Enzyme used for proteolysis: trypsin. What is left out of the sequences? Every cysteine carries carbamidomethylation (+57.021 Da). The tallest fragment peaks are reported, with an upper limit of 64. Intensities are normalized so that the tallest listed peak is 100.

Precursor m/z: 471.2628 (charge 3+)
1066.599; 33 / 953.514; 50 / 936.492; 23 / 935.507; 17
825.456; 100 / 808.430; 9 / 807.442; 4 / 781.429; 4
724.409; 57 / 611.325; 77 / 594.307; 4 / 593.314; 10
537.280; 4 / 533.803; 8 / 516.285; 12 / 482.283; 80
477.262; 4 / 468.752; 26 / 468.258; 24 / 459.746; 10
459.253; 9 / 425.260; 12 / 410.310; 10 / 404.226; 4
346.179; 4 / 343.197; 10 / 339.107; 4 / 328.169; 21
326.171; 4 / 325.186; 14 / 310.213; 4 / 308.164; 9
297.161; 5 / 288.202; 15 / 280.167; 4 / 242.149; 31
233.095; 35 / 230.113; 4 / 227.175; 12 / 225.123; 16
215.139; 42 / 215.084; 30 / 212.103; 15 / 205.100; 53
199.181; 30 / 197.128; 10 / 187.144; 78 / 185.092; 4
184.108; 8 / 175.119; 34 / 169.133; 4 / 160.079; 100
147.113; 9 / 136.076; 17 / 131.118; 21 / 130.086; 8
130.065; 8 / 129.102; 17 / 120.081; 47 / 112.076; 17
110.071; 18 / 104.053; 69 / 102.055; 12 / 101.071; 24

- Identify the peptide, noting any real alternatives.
  * MTILQTLEGHLR [0.99]

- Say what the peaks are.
  - Q immonium, 101.071
- E immonium, 102.055
- M immonium, 104.053
- H immonium, 110.071
- y1, 175.119
- internal-TI-28, 187.144
- internal-TI-18, 197.128
- internal-IL-28, 199.181
- a2, 205.100
- internal-QT-18, 212.103
- b2-18, 215.084
- internal-TI, 215.139
- internal-IL, 227.175
- internal-QT, 230.113
- b2, 233.095
- internal-LQ, 242.149
- y2, 288.202
- y5-18(2+), 297.161
- internal-LQT-18, 325.186
- b3-18, 328.169
- internal-LQT, 343.197
- b3, 346.179
- y7-18(2+), 404.226
- y3, 425.260
- y8-18(2+), 468.258
- y8-17(2+), 468.752
- y8(2+), 477.262
- y4, 482.283
- y9(2+), 533.803
- y5-18, 593.314
- y5, 611.325
- y6, 724.409
- y7-18, 807.442
- y7-17, 808.430
- y7, 825.456
- y8-18, 935.507
- y8-17, 936.492
- y8, 953.514
- y9, 1066.599